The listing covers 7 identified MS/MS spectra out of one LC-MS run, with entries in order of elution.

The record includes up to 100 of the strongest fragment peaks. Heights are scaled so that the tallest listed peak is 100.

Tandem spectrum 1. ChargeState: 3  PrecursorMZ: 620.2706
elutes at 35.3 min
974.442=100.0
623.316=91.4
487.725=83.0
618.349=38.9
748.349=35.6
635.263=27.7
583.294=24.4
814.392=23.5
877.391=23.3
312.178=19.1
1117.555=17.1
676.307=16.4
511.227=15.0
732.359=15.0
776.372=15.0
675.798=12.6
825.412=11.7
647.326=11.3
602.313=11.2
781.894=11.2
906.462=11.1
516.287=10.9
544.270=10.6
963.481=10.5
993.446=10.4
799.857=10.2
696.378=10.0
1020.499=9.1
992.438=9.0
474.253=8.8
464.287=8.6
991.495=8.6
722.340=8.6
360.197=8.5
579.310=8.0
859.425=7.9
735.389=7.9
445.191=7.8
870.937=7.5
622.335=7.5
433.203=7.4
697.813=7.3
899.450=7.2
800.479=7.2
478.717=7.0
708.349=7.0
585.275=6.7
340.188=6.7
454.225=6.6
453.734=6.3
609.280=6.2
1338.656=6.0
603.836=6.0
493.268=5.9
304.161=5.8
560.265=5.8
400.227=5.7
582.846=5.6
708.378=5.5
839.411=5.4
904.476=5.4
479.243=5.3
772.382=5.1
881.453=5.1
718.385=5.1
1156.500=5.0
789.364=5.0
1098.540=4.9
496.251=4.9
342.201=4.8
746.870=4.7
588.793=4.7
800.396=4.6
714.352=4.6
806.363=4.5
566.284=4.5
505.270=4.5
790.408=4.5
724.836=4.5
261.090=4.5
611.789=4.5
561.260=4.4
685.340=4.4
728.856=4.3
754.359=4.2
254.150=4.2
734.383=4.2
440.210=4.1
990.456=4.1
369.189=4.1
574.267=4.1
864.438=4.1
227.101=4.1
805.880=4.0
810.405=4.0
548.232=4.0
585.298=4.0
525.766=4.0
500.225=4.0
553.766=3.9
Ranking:
* EMTFDEDSKEMGVANR, 0.90
Neutral mass: 1857.790 Da | Residues whose order the peaks leave open: E1-M2, T3-F4, D5-E6, S8-K9, G12-V13, A14-R16
Ion assignments:
* 261.090 = b2
* 360.197 = y3
* 496.251 = y9^2
* 516.287 = y5
* 553.766 = y10^2
* 609.280 = y11-H2O^2
* 647.326 = y6
* 675.798 = y12^2
* 776.372 = y7
* 799.857 = y14^2
* 991.495 = y9

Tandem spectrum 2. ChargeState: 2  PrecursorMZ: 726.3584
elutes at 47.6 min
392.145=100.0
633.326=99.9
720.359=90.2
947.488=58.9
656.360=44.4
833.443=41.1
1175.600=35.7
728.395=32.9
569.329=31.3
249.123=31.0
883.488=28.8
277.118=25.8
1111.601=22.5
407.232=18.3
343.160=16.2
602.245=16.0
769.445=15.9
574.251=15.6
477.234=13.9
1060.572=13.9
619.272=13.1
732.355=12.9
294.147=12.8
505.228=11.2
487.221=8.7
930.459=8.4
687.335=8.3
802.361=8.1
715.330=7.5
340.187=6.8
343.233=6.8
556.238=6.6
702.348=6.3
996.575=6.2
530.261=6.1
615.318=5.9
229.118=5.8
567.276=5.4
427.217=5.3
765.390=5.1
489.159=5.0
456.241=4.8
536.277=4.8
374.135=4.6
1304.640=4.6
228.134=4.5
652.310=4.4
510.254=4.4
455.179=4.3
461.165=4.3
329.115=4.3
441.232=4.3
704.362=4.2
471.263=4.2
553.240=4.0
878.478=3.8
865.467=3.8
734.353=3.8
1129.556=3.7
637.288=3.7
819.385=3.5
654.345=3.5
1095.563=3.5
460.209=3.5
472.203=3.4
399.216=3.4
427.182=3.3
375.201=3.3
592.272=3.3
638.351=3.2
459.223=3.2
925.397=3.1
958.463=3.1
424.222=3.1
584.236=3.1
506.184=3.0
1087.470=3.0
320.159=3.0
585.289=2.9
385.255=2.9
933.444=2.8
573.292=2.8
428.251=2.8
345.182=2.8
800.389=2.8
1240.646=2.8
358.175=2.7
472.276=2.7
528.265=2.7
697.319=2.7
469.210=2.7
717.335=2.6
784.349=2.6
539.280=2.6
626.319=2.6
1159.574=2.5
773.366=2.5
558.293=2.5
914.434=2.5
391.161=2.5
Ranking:
* FEDLNLSPELM[Oxidation]K, 0.99
Neutral mass: 1450.702 Da | Residues whose order the peaks leave open: M11-K12
Ion assignments:
* 228.134 = internal-LN
* 229.118 = internal-DL
* 249.123 = a2
* 277.118 = b2
* 294.147 = y2
* 340.187 = internal-PEL
* 343.160 = internal-DLN
* 343.233 = y3-CH4SO
* 374.135 = b3-H2O
* 392.145 = b3
* 407.232 = y3
* 427.217 = internal-LSPE
* 428.251 = internal-LNLS
* 472.203 = internal-EDLN
* 472.276 = y4-CH4SO
* 477.234 = a4
* 487.221 = b4-H2O
* 505.228 = b4
* 536.277 = y4
* 569.329 = y5-CH4SO
* 602.245 = b5-NH3
* 615.318 = y5-H2O
* 619.272 = b5
* 633.326 = y5
* 656.360 = y6-CH4SO
* 702.348 = y6-H2O
* 704.362 = a6
* 715.330 = b6-NH3
* 720.359 = y6
* 732.355 = b6
* 769.445 = y7-CH4SO
* 802.361 = b7-NH3
* 819.385 = b7
* 833.443 = y7
* 883.488 = y8-CH4SO
* 930.459 = y8-NH3
* 947.488 = y8
* 996.575 = y9-CH4SO
* 1060.572 = y9
* 1111.601 = y10-CH4SO
* 1175.600 = y10
* 1240.646 = y11-CH4SO
* 1304.640 = y11

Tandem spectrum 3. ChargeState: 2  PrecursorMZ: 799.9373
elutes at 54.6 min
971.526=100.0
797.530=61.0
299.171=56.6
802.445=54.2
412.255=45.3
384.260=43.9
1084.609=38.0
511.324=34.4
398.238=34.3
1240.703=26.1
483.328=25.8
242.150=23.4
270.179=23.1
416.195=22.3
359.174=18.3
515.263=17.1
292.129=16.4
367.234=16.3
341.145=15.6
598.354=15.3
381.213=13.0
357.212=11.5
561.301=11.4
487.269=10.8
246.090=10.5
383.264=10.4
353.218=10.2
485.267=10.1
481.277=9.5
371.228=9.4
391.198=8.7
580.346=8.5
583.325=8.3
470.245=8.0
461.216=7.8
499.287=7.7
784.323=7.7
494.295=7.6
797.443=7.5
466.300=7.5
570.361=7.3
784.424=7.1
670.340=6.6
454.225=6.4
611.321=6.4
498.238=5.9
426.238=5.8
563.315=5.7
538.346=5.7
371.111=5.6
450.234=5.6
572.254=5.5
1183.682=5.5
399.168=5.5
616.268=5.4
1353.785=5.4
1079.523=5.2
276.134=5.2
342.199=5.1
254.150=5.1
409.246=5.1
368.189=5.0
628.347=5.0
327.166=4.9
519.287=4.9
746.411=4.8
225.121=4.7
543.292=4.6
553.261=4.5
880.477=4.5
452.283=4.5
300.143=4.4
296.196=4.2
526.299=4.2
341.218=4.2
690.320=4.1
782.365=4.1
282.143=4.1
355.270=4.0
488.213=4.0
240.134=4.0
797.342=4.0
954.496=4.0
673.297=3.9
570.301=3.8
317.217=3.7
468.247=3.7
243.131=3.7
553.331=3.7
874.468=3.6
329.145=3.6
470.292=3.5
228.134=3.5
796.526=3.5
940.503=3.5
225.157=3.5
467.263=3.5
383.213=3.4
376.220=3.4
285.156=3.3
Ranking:
* NMLGVLPQNIGSLSR, 0.99
Neutral mass: 1597.860 Da | Residues whose order the peaks leave open: N1-M2, N9-I10, G11-R15
Ion assignments:
* 246.090 = b2
* 270.179 = internal-LGV
* 285.156 = internal-NIG
* 359.174 = b3
* 367.234 = internal-GVLP
* 371.228 = internal-IGSL
* 383.264 = internal-LGVL
* 399.168 = b4-NH3
* 416.195 = b4
* 487.269 = a5
* 498.238 = b5-NH3
* 515.263 = b5
* 519.287 = y5
* 611.321 = b6-NH3
* 628.347 = b6
* 746.411 = y7
* 874.468 = y8
* 954.496 = y9-NH3
* 971.526 = y9
* 1084.609 = y10
* 1183.682 = y11
* 1240.703 = y12
* 1353.785 = y13

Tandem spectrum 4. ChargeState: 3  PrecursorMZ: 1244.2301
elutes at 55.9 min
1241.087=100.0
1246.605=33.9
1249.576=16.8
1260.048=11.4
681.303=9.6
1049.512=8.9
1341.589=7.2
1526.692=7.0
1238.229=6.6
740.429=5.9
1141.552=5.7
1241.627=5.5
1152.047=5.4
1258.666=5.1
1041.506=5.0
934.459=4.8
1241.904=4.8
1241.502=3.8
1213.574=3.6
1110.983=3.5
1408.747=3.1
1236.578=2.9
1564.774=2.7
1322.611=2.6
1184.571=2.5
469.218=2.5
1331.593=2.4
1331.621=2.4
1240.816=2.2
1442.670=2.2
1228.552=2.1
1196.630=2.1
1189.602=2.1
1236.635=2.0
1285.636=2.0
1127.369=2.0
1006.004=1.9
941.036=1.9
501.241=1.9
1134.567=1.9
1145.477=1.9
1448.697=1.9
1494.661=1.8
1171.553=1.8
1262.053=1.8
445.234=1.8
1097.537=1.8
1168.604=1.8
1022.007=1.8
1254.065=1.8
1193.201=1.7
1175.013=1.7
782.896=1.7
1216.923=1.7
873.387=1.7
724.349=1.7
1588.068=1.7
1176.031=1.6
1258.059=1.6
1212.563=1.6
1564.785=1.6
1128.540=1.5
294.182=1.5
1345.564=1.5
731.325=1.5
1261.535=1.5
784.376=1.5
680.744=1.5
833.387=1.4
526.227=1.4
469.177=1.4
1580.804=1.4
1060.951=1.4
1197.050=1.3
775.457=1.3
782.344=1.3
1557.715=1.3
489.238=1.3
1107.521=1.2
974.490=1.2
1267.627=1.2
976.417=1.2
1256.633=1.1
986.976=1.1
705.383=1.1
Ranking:
* TLTEGDNDSVMEASSPNEDKVEAVYPTGIPDYMR, 0.90
Neutral mass: 3729.668 Da | Residues whose order the peaks leave open: T1-E4, G5-D6, D8-A13, P16-K20, V21-E22, A23-V24, P26-I29, P30-D31, Y32-R34
Ion assignments:
* 445.234 = b4
* 469.218 = y3
* 681.303 = y5
* 731.325 = b7
* 833.387 = y7-H2O
* 934.459 = y8-H2O
* 1049.512 = y9
* 1060.951 = b20^2
* 1097.537 = y19^2
* 1145.477 = b11-H2O
* 1175.013 = b22^2
* 1176.031 = y21-NH3^2
* 1184.571 = y21^2
* 1212.563 = y10
* 1238.229 = parent-H2O^3
* 1260.048 = b24^2
* 1341.589 = b25^2
* 1345.564 = b13-H2O
* 1557.715 = y28^2

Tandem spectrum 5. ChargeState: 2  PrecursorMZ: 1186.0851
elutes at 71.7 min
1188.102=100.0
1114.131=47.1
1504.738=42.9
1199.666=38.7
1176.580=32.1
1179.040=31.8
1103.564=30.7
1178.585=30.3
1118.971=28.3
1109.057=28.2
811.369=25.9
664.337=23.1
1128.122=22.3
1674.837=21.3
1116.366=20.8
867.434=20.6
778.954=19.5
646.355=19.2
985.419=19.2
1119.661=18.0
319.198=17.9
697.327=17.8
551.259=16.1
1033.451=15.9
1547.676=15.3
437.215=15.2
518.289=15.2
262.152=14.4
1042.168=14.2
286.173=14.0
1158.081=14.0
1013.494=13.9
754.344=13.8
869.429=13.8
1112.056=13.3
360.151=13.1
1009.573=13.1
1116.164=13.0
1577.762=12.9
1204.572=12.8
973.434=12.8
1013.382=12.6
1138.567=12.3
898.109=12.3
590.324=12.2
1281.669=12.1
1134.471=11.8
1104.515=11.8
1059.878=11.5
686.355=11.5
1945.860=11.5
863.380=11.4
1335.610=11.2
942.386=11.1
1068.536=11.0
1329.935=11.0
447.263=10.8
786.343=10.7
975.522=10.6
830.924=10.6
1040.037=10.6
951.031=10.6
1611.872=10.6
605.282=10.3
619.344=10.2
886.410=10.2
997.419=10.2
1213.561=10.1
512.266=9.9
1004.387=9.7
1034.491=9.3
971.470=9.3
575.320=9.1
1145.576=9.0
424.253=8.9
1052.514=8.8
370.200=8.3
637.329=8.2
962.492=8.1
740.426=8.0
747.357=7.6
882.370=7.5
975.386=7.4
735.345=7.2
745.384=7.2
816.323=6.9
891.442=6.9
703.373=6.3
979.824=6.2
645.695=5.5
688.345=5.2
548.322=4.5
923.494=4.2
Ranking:
* YEYLQGIFSFSNYIQAQTAK, 0.90
Neutral mass: 2370.156 Da | Residues whose order the peaks leave open: Y1-E2, Y3-Q5, F8-S11, N12-I14, T18-K20
Ion assignments:
* 319.198 = y3
* 447.263 = y4
* 518.289 = y5
* 551.259 = b4-H2O
* 646.355 = y6
* 697.327 = b5
* 754.344 = b6
* 867.434 = b7
* 1040.037 = y18^2
* 1335.610 = b11
* 1504.738 = y13
* 1674.837 = y15

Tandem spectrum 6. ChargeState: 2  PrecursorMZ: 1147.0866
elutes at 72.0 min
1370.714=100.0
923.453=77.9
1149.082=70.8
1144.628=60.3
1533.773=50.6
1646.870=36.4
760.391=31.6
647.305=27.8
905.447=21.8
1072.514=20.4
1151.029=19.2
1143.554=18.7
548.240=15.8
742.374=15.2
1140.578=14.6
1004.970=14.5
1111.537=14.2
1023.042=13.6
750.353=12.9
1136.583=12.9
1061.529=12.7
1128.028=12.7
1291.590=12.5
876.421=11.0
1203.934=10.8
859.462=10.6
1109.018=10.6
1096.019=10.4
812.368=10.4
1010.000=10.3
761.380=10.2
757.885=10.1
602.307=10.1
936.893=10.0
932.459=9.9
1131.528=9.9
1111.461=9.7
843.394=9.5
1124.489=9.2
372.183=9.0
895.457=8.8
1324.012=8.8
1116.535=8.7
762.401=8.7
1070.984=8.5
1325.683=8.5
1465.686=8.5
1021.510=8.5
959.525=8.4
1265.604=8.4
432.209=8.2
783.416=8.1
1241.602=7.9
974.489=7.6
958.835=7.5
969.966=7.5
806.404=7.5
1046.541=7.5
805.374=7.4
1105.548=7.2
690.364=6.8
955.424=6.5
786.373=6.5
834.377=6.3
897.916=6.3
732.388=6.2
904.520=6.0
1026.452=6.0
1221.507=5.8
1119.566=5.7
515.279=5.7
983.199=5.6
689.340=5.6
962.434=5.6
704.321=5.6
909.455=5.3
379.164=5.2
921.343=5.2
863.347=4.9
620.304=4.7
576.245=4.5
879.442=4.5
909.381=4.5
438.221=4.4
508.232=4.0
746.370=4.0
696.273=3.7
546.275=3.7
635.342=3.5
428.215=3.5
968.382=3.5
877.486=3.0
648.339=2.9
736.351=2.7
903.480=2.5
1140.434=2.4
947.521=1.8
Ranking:
* TM[Oxidation]LGEVLYPLVEQVEAESAAK, 0.90
Neutral mass: 2292.159 Da | Residues whose order the peaks leave open: T1-M2, L3-E5, P9-E12, Q13-K21
Ion assignments:
* 428.215 = internal-QVEA
* 548.240 = b5
* 647.305 = b6
* 742.374 = b7-H2O
* 760.391 = b7
* 895.457 = a8
* 905.447 = b8-H2O
* 923.453 = b8
* 932.459 = y9
* 1023.042 = y19^2
* 1143.554 = y11-NH3
* 1370.714 = y13
* 1533.773 = y14
* 1646.870 = y15

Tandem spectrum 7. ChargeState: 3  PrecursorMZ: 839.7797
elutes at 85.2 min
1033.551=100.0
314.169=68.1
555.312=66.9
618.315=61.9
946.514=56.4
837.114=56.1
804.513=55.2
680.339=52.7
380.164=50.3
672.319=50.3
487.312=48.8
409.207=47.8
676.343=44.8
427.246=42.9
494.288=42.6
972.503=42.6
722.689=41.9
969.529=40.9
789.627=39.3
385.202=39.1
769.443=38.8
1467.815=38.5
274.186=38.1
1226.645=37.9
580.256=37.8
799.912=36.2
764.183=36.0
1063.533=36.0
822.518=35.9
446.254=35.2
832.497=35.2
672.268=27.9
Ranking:
* AELLQTLSDATVELSNLTTALGEK, 0.90
Neutral mass: 2516.317 Da | Residues whose order the peaks leave open: A1-L3, L4-Q5, T6-L7, S8-L14, N16-A20, L21-K24
Ion assignments:
* 314.169 = b3
* 446.254 = y4
* 555.312 = b5
* 769.443 = b7
* 946.514 = y9
* 1033.551 = y10

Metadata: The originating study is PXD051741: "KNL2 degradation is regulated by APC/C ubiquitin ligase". Source species: Arabidopsis thaliana. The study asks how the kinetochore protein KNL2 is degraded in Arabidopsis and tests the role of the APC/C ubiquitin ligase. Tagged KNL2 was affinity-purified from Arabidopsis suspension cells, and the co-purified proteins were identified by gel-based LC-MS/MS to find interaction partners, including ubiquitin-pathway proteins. Experimental condition: extract: IgG bead affinity purification, in-gel tryptic digest. Digestion enzyme: trypsin. Note that the instrument was maXis.